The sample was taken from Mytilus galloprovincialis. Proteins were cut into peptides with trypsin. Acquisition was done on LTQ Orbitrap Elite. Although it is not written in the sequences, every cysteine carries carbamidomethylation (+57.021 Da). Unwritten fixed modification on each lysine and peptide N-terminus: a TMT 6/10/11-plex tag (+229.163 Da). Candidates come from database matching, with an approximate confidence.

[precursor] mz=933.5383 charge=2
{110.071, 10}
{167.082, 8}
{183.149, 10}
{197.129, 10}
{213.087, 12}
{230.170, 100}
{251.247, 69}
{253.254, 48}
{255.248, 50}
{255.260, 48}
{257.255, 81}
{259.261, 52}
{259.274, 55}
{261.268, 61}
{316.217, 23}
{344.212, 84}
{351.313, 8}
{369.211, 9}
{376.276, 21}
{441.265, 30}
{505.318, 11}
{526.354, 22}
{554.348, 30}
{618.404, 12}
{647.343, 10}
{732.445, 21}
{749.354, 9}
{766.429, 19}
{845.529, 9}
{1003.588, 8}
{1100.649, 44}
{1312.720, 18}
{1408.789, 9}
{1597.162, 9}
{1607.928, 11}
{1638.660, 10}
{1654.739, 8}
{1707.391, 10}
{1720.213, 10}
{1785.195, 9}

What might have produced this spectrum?
NPLPDPSAINLEK
P(correct): 99%

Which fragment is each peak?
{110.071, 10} [none]
{167.082, 8} [none]
{183.149, 10} [none]
{197.129, 10} [none]
{213.087, 12} [none]
{230.170, 100} [cleaved tag]
{251.247, 69} [none]
{253.254, 48} [none]
{255.248, 50} [none]
{255.260, 48} [none]
{257.255, 81} [none]
{259.261, 52} [none]
{259.274, 55} [none]
{261.268, 61} [none]
{316.217, 23} [a1]
{344.212, 84} [b1]
{351.313, 8} [none]
{369.211, 9} [internal PSAI]
{376.276, 21} [y1]
{441.265, 30} [b2]
{505.318, 11} [y2]
{526.354, 22} [a3]
{554.348, 30} [b3]
{618.404, 12} [y3]
{647.343, 10} [none]
{732.445, 21} [y4]
{749.354, 9} [none]
{766.429, 19} [b5]
{845.529, 9} [y5]
{1003.588, 8} [y7]
{1100.649, 44} [y8]
{1312.720, 18} [y10]
{1408.789, 9} [y11-NH3]
{1597.162, 9} [none]
{1607.928, 11} [none]
{1638.660, 10} [none]
{1654.739, 8} [none]
{1707.391, 10} [none]
{1720.213, 10} [none]
{1785.195, 9} [none]

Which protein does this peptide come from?
Thymosin beta (MGAL_10B004180, A0A8B6DDV4), residues 111 to 123.

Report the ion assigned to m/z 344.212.
Assignment for m/z 344.212: b1, i.e. the first residue (N), charge 1+.

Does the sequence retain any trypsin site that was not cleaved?
Missed sites: 0.

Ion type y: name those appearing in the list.
y1, y2, y3, y4, y5, y7, y8 and y10.